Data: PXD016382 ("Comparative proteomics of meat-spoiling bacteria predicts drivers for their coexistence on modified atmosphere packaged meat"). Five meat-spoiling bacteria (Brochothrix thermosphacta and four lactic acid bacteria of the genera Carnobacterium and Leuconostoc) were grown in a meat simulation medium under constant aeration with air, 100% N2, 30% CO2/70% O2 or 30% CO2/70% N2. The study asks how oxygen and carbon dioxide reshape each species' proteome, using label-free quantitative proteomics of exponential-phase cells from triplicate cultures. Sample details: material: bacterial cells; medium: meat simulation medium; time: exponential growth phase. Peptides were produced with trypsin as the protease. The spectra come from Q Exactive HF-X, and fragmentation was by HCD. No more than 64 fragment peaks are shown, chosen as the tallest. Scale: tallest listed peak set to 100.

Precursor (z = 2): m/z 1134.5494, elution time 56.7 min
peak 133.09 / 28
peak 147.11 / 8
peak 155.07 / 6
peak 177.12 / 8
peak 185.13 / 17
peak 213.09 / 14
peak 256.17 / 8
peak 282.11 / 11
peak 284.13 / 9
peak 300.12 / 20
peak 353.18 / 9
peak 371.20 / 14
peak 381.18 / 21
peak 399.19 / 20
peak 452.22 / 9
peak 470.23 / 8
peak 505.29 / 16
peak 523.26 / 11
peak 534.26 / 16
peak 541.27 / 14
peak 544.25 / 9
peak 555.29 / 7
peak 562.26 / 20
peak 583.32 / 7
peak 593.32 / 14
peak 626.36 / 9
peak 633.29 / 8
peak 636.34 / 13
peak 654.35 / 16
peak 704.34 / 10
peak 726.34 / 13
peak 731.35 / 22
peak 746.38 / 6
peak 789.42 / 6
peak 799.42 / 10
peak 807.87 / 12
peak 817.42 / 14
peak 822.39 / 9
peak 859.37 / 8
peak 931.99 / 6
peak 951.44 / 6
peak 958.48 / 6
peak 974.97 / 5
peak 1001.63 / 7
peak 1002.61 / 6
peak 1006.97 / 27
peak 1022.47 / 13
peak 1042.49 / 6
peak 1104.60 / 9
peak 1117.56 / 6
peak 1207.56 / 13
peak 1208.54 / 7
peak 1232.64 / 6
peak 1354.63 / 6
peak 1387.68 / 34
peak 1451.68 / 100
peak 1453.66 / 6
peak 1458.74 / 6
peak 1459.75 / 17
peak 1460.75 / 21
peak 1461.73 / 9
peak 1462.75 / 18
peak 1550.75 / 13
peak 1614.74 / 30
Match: IAAPDSVYPFGQAENDWM(ox)IK
Est. probability: 0.99
Competing matches: nothing close
Molecular formula: C103H150N24O32S
Monoisotopic mass: 2267.0569 Da
Mass error: +12.1 ppm
Share of listed intensity explained: 56%
Bond coverage: 12 of 19
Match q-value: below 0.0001
Neutral mass: 2267.084 Da
Interpreted peaks:
mz,ion
147.11,y1
593.32,y4
822.39,y6
951.44,y7
1022.47,y8
1207.56,y10
1354.63,y11
1451.68,y12
726.34,y12^2+
1614.74,y13
807.87,y13^2+
1006.97,y17^2+
1042.49,y18^2+
185.13,b2
256.17,b3
555.29,b6
654.35,b7
817.42,b8
958.48,y8-64
1387.68,y12-64
1550.75,y13-64
974.97,y17-64^2+
636.34,b7-18
626.36,a7
789.42,a8
282.11,internal PDS-18
284.13,internal APD
300.12,internal PDS
399.19,internal PDSV
562.26,internal PDSVY